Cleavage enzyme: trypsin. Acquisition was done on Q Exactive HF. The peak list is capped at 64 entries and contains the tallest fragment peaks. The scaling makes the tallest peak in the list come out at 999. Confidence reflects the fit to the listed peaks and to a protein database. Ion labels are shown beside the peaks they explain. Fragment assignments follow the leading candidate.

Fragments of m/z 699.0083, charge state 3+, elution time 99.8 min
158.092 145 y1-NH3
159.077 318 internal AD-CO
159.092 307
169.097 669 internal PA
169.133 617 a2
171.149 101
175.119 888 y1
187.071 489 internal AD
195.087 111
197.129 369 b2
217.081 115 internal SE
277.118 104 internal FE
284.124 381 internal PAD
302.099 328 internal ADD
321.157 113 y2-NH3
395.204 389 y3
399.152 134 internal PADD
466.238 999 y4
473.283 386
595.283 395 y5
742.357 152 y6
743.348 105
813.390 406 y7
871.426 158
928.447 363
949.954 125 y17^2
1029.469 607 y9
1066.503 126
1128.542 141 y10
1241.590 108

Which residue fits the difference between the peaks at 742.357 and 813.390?
The spacing of 71.033 matches alanine (A), whose residue mass is 71.037.

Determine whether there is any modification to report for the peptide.
None.

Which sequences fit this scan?
VPADDAERLVSEAFEAGYR
Certainty: very high

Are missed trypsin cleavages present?
The sequence shows 1: after R8.

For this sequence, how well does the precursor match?
The error is +0.6 ppm, given a calculated m/z of 699.0079.